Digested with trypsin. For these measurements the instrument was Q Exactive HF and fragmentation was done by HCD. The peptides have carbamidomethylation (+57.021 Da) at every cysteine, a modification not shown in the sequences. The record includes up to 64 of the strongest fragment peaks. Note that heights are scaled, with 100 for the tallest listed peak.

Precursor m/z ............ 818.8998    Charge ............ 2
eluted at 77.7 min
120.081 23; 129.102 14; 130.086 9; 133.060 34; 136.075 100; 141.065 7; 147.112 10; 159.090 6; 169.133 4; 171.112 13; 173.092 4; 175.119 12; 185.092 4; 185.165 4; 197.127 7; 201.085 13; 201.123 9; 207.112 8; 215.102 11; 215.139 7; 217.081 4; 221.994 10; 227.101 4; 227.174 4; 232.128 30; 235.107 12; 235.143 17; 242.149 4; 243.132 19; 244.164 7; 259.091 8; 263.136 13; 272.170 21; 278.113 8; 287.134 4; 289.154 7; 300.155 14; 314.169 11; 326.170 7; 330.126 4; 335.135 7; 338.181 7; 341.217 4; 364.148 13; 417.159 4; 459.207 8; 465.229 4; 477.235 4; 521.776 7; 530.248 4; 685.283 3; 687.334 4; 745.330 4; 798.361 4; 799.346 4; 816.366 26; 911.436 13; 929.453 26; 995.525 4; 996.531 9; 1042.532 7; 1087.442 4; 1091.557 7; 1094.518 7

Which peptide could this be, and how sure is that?
LSEEASQALIEAYVN
Chance of being right: 99%

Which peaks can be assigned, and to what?
136.075 [immonium Y], 133.060 [y1], 232.128 [y2], 929.453 [b9], 816.366 [b8], 243.132 [IE internal], 235.143 [YV-CO internal], 364.148 [EAY internal], 911.436 [b9-H2O], 201.085 [EA internal], 263.136 [YV internal], 235.107 [AY internal], 314.169 [IEA internal], 215.102 [y2-NH3], 201.123 [b2], 207.112 [AY-CO internal], 459.207 [b4], 259.091 [EE internal], 215.139 [IE-CO internal], 1042.532 [b10], 227.174 [LI internal], 798.361 [b8-H2O], 217.081 [SE internal], 799.346 [b8-NH3], 530.248 [b5], 287.134 [ASQ internal], 330.126 [EEA internal], 477.235 [IEAY internal], 745.330 [b7], 417.159 [SEEA internal], 173.092 [EA-CO internal]